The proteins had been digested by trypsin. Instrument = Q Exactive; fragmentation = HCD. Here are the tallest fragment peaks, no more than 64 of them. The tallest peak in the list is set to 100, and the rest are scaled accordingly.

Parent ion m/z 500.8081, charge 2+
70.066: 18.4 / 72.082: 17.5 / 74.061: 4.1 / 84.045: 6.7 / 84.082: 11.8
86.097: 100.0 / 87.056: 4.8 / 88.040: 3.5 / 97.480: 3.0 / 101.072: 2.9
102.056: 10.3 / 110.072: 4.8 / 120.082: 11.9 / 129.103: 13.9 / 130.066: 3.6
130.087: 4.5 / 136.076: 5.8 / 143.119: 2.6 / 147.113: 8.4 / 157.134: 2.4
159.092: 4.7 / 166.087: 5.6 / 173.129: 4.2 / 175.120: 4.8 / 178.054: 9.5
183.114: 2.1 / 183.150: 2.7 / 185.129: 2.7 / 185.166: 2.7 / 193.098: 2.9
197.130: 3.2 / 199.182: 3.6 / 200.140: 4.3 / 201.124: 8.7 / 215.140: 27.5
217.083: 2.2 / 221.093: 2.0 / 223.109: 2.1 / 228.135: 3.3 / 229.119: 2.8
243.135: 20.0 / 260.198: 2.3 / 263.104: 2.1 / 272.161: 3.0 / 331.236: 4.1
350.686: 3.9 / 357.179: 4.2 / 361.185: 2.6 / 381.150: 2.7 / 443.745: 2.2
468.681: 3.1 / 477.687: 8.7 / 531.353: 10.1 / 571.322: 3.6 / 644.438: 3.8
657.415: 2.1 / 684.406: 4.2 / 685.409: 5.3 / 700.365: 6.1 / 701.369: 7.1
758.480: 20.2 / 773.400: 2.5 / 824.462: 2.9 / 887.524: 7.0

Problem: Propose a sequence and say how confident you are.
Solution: IENISIALK
Posterior probability: 0.99
Other possibilities: none

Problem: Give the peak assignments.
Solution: Imm-E-H2O (84.045), Imm-K-NH3 (84.082), Imm-L/I (86.097), Imm-N (87.056), Imm-E (102.056), y1-H2O (129.103), y1-NH3 (130.087), y1 (147.113), internal-IA-CO (157.134), internal-IS-CO (173.129), internal-IS-H2O (183.114), internal-IA (185.129), internal-NI-CO (200.140), internal-IS (201.124), a2 (215.140), internal-NI (228.135), b2 (243.135), y2 (260.198), internal-SIA (272.161), y3 (331.236), b3 (357.179), y5 (531.353), y6 (644.438), y7 (758.480), y8 (887.524)

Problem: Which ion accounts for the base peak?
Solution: Ion: Imm-L/I. m/z: 86.097. Corresponds to the immonium ion of leucine or isoleucine.

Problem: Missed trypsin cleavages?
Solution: There are none.

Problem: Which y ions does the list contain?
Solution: y1, y2, y3, y5, y6, y7 and y8.

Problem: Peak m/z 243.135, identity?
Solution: mz=243.135; ion=b2; description=the first 2 residues (IE), charge 1+